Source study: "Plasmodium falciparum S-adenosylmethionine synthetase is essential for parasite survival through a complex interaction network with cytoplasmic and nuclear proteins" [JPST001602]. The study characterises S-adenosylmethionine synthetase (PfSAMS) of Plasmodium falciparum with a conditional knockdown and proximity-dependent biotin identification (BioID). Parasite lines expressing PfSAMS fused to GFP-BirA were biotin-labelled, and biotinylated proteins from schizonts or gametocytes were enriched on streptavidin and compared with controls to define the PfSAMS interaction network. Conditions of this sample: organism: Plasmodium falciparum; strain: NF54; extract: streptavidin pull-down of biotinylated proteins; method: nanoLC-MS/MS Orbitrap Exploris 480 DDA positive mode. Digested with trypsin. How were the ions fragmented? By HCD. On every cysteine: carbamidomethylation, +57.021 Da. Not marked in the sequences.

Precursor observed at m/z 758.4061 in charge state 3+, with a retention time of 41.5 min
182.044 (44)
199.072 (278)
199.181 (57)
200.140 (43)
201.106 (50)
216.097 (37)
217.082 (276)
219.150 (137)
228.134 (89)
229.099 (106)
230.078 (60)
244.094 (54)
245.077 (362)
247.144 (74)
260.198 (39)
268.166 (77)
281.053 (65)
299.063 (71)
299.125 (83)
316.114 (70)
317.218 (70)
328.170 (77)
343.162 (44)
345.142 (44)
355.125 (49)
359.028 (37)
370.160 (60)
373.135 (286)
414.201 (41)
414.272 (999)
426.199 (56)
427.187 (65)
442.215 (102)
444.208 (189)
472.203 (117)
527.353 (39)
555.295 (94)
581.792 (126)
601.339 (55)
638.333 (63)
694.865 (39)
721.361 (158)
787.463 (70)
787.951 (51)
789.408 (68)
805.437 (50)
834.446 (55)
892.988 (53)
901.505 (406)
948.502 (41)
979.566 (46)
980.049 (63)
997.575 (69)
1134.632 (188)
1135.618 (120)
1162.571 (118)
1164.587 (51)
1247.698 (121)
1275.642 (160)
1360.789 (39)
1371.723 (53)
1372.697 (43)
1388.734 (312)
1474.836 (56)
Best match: N[Deamidated]EAGVPMVNLLHNENIIPGIK
Estimated confidence: 0.98
Modified residues: deamidation on N1 | Elemental formula: C100H165N27O31S | Calculated mass: 2272.1886 Da | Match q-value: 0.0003
Identified fragments: 260.198 -> y2 +IK, 317.218 -> y3 +G, 414.272 -> y4 +P, 527.353 -> y5 +I, 997.575 -> y9, 1134.632 -> y10 +H, 1247.698 -> y11 +L, 1360.789 -> y12 +L, 1474.836 -> y13 +N, 787.463 -> y14++ +V, 901.505 -> y16++ +PM, 979.566 -> y18++ +GV, 245.077 -> b2 +N[Deamidated]E, 316.114 -> b3 +A, 373.135 -> b4 +G, 472.203 -> b5 +V, 892.988 -> y16-NH3++, 355.125 -> b4-H2O, 217.082 -> a2, 345.142 -> a4, 444.208 -> a5, 200.140 -> internal NL-CO, 201.106 -> internal PM-CO, 216.097 -> internal NE-CO, 228.134 -> internal NL, 229.099 -> internal PM, 244.094 -> internal NE, 268.166 -> internal IPG, 328.170 -> internal VPM, 442.215 -> internal PMVN, 555.295 -> internal PMVNL